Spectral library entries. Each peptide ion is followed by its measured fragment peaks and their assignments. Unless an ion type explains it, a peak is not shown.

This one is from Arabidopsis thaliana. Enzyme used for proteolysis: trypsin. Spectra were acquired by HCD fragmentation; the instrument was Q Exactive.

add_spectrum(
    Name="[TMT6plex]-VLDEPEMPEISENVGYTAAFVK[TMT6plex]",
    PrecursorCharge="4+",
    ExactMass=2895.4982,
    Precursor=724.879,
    masses=[120.080, 136.075, 199.107, 227.102, 230.169, 301.244, 329.238, 340.186, 376.274, 475.341, 557.350, 622.413, 670.310, 686.393, 693.449, 764.487, 865.521, 884.493, 912.484, 1043.530, 1085.612, 1382.694],
    heights=[83, 98, 24, 68, 55, 22, 41, 16, 100, 70, 31, 50, 9, 85, 34, 26, 23, 22, 99, 41, 10, 11],
    annotation=["imm(F)", "imm(Y)", "EP-CO internal", "EP internal", "intact tag", "a1", "b1", "PEI internal", "y1", "y2", "b3", "y3", "PEISEN internal", "b4", "y4", "y5", "y6", "a6", "b6", "b7", "y8", "b10"]
)
Reliability: firm, 99%

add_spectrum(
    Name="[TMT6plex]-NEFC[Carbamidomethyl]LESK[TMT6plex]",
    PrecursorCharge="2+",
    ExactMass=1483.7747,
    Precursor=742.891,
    masses=[120.080, 230.169, 344.211, 376.273, 445.257, 463.306, 473.254, 574.333, 592.346, 620.318, 733.881, 734.383, 752.360, 780.351, 865.455, 893.438, 894.453, 994.487, 1012.527, 1022.475, 1109.505, 1141.569],
    heights=[6, 100, 22, 22, 17, 33, 34, 5, 22, 18, 7, 18, 12, 26, 21, 12, 7, 5, 13, 20, 6, 5],
    annotation=["imm(F)", "intact tag", "b1", "y1", "a2", "y2", "b2", "y3-H2O", "y3", "b3", "precursor-H2O(2+)", "precursor-NH3(2+)", "a4", "b4", "y5", "b5", "b5 13C", "a6", "y6", "b6", "b7", "y7"]
)
Reliability: firm, 99%

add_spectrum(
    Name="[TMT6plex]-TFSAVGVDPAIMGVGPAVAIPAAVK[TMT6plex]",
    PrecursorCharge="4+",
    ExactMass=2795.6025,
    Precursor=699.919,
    masses=[120.082, 141.104, 155.083, 157.099, 169.100, 185.095, 213.090, 226.122, 230.173, 240.137, 268.170, 272.127, 282.184, 284.129, 302.158, 325.191, 339.209, 357.745, 371.197, 376.281, 475.352, 478.293, 546.389, 565.325, 569.322, 608.370, 617.428, 636.364, 714.482, 735.433, 792.458, 827.571, 863.524, 891.526, 898.609, 1006.556, 1174.647, 1287.742],
    heights=[15, 20, 5, 5, 34, 3, 4, 9, 11, 11, 8, 8, 5, 9, 2, 4, 10, 19, 3, 34, 19, 3, 25, 7, 3, 4, 18, 29, 100, 25, 30, 7, 3, 21, 6, 47, 13, 3],
    annotation=["imm(F)", "PA-CO internal", "GP internal", "VG internal", "PA internal", "DP-CO internal", "DP internal", "GPA internal", "intact tag", "PAA internal", "PAV internal", "GVD internal", "PAI internal", "DPA internal", "IMG internal", "VGPA internal", "PAVA internal", "y5(2+)", "VGVD internal", "y1", "y2", "b2", "y3", "b3", "PAIMGV internal", "a4", "y4", "b4", "y5", "b5", "b6", "y6", "a7", "b7", "y7", "b8", "b10", "b11"]
)
Reliability: firm, 99%